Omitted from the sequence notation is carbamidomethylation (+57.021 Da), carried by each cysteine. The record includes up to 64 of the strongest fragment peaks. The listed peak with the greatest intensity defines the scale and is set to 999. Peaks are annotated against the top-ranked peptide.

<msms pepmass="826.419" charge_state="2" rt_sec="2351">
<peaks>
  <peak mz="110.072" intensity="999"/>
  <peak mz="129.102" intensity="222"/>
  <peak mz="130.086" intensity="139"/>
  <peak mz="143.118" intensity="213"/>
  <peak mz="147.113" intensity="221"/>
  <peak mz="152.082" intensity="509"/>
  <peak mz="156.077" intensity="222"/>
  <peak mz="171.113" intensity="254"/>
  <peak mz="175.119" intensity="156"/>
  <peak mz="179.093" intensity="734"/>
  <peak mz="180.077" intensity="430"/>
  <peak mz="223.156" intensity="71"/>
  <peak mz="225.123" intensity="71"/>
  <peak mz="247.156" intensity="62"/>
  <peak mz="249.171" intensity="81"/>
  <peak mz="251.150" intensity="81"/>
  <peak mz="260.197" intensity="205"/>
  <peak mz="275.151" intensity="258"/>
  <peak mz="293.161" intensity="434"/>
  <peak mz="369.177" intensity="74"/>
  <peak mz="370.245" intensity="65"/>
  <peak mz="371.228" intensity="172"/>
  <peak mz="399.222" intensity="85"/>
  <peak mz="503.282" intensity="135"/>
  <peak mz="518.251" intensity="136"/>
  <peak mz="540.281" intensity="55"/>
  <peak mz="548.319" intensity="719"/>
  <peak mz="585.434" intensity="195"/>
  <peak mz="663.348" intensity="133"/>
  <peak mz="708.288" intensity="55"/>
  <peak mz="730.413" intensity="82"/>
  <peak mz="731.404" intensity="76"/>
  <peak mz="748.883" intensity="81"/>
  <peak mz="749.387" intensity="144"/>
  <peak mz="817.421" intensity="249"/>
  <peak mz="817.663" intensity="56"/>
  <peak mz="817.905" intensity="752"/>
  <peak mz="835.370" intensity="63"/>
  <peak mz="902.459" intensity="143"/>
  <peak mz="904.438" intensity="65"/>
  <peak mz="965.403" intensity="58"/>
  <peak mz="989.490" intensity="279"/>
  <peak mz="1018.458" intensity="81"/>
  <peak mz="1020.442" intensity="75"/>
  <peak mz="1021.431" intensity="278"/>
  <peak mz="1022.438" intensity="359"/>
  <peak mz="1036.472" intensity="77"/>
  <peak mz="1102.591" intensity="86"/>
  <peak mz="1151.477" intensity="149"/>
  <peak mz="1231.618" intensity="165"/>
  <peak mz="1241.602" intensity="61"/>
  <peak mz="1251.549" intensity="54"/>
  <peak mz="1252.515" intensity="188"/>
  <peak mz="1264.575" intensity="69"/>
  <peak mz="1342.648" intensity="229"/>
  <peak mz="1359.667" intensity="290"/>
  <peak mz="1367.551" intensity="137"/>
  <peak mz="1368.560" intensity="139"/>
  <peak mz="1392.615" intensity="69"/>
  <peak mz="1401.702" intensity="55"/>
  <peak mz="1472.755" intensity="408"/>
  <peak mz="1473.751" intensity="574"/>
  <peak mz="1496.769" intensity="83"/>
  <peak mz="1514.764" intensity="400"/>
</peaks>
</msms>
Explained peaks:
147.113 y1 +K
260.197 y2 +I
503.282 y4 +DQ
730.413 y6 +NI
902.459 y8 +GD
989.490 y9 +S
1231.618 y11 +EL
1359.667 y12 +Q
1472.755 y13 +I
180.077 b1 +(ac)-H
293.161 b2 +I
663.348 b5 +QEL
1036.472 b9
1264.575 b11 +ID
129.102 y1-H2O
130.086 y1-NH3
370.245 y3-H2O
371.228 y3-NH3
1342.648 y12-NH3
275.151 b2-H2O
1018.458 b9-H2O
152.082 a1
817.421 precursor-H2O++
817.905 precursor-NH3++
110.072 H immonium
1473.751 y13 M+1
Proposed sequence: (ac)-HIQELSGDNIDQIK
Match confidence: 0.99
Runners-up: n/a
Share of listed intensity explained: 55%
Bonds covered: 11 of 13
Protein: Uroporphyrinogen-III synthase (Mgu, P10746)
Organism: Homo sapiens
Residues whose order the peaks leave open: E4-L5, G7-D8

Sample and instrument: Organism: Homo sapiens. Digested with trypsin. Fragmentation | HCD.